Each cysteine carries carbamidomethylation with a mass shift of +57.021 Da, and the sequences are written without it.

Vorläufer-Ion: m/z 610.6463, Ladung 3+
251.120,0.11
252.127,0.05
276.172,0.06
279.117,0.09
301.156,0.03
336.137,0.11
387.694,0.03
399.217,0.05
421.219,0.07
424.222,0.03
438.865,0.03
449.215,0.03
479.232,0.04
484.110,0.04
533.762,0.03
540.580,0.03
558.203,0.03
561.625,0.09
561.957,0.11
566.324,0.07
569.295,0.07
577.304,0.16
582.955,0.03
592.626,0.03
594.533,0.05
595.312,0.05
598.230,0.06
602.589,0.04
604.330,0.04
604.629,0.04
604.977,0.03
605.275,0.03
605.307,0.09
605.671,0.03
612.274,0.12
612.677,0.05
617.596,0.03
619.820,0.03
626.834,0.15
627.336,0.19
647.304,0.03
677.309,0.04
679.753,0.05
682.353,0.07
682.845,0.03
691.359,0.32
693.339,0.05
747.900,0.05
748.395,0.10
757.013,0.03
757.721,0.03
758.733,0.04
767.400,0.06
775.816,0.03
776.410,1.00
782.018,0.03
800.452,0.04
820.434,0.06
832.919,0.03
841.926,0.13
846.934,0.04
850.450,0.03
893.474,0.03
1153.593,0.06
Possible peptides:
- FMGIEVPVHTGAEMLAK, fairly high
Mods: none; Elemental formula: C82H132N20O23S2; Calculated monoisotopic mass: 1828.9216 Da; Intensity explained: 60%; Order not shown by the fragments: P7-H9, T10-K17
Peak identities: 251.120 is a2, 279.117 is b2, 336.137 is b3, 449.215 is b4, 561.625 is y16^3, 561.957 is y16^3 isotope, 577.304 is y11^2, 604.977 is prec-NH3^3, 626.834 is y12^2, 627.336 is y12^2 isotope, 682.353 is y13-H2O^2, 682.845 is y13-NH3^2, 691.359 is y13^2, 747.900 is y14^2, 767.400 is y15-H2O^2, 776.410 is y15^2, 820.434 is y8, 832.919 is y16-H2O^2, 841.926 is y16^2, 1153.593 is y11

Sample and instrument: The analysed material came from Flavobacterium sp. F52. Experimental condition: material: whole cells; medium: minimal A medium with glucose. Proteolytic enzyme: trypsin. Measurements were performed with Orbitrap Fusion as the instrument.